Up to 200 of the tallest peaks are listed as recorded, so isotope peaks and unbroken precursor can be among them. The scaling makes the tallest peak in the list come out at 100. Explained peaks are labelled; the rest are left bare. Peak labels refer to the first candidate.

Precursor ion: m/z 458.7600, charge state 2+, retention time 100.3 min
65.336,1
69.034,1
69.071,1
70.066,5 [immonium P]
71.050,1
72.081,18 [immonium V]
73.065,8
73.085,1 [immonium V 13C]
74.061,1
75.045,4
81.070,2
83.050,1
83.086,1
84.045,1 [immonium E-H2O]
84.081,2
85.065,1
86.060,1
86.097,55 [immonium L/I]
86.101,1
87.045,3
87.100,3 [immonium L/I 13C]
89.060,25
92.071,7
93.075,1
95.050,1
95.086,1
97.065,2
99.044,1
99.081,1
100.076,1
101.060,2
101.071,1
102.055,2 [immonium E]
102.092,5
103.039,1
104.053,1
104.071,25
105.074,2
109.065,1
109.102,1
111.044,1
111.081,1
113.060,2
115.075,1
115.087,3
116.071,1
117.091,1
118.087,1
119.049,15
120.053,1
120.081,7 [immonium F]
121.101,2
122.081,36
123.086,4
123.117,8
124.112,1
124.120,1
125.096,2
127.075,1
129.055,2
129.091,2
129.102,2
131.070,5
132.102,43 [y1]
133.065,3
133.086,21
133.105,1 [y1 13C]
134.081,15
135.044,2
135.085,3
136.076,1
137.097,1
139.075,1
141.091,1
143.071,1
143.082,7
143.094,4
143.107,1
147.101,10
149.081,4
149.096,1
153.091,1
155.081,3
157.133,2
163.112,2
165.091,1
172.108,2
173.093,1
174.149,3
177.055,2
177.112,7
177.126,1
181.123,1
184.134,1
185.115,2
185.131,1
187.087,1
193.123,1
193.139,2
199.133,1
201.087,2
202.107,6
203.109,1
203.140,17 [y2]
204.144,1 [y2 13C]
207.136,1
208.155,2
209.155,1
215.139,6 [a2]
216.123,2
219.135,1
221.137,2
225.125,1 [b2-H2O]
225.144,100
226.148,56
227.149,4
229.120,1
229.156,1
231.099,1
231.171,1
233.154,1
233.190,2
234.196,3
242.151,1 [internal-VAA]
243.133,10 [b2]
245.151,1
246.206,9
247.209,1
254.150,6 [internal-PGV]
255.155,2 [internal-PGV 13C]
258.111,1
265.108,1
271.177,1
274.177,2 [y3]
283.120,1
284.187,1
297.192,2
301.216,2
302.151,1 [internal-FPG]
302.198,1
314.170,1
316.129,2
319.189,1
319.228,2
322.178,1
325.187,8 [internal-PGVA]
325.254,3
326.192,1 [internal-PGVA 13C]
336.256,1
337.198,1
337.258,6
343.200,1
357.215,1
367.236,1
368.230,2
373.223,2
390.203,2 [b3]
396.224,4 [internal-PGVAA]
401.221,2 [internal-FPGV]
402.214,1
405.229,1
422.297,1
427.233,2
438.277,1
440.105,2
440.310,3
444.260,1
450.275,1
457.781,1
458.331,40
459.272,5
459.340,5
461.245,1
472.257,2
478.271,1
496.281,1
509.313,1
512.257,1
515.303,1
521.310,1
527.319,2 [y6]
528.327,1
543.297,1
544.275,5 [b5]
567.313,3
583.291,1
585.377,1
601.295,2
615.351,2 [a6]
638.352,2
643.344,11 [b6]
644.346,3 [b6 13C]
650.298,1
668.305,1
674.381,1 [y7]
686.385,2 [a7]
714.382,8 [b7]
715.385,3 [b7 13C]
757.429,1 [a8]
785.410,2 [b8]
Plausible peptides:
* LEFPGVAAL | 99%
PTMs: none
Formula: C44H69N9O12
Mass error: -1.2 ppm
Matched intensity: 27%
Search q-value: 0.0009
Source protein: Capping protein, Arp2/3 and myosin-I linker protein 2 (CARMIL2, Q6F5E8)
Residues: 96-104
Observed mass: 915.505 Da

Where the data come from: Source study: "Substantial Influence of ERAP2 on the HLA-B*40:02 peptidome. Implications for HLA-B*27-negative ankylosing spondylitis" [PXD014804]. Sample: Homo sapiens. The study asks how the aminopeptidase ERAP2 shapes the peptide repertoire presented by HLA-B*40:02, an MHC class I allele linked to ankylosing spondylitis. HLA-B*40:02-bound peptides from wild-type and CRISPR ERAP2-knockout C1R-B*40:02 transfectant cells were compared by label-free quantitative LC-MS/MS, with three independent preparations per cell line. Sample conditions: strain: HMy2.C1R transfected with HLA-B*40:02; material: B lymphoblastoid cells; extract: HLA class I-bound peptides (W6/32 immunoaffinity, acid elution). There was no protease digestion in this experiment. Spectra from Q Exactive, fragmentation method HCD.